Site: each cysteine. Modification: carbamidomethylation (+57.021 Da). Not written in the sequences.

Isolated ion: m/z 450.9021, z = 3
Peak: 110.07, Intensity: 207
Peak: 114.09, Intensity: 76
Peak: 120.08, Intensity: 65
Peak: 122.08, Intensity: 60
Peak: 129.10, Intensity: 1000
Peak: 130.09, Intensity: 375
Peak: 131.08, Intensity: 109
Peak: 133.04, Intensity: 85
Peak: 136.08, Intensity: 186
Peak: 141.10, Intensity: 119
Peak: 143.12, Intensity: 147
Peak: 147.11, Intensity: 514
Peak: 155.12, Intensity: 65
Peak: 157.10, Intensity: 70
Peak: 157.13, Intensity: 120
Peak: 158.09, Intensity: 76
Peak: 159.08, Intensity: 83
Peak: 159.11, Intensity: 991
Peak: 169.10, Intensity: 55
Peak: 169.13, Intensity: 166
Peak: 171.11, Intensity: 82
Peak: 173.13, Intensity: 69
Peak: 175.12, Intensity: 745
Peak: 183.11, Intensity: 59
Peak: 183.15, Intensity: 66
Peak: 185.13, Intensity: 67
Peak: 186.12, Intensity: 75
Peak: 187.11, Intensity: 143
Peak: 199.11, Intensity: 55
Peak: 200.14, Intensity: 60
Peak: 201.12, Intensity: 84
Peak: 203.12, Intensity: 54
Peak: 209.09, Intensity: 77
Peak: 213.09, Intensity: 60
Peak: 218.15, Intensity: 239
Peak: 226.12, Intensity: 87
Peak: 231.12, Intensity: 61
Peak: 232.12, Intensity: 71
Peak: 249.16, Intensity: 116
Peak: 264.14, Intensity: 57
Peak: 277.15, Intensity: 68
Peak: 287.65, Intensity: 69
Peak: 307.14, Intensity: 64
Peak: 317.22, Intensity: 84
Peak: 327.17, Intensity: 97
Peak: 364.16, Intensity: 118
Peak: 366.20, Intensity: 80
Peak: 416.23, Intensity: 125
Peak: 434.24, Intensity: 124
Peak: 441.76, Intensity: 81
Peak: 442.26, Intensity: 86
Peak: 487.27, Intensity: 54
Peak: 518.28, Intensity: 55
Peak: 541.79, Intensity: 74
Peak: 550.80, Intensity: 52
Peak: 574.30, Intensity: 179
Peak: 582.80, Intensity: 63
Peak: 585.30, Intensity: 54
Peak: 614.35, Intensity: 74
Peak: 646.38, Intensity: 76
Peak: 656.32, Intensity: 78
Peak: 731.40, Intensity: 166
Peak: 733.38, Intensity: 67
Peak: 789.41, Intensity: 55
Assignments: y1 at 147.11, y2 at 218.15, y3 at 317.22, y3++ at 159.11, y6 at 646.38, y9++ at 518.28, y10++ at 582.80, b2 at 187.11, y1-H2O at 129.10, y1-NH3 at 130.09, y2-H2O at 200.14, y2-NH3 at 201.12, y10-CH4SO++ at 550.80, b2-H2O at 169.10
Assignment: SVEM(+15.99)NKSEIVAK, 0.99
Elemental formula: C56H99N15O21S | Monoisotopic mass: 1349.6861 Da | Error: -1.2 ppm | Matched intensity: 42% | Backbone bonds with an ion: 6 of 11 | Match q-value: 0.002 | Precursor neutral mass: 1349.684 Da | Order not shown by the fragments: S1-V2, M4-K6, S7-I9

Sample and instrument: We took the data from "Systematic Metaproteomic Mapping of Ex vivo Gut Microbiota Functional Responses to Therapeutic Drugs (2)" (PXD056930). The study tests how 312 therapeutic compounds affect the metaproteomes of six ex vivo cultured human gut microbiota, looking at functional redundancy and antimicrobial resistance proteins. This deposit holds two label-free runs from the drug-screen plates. Sample conditions: organism: human gut metagenome; material: feces (ex vivo cultured gut microbiota). Digest: trypsin. The peptide ions were fragmented by HCD; the mass spectrometer was Orbitrap Exploris 480.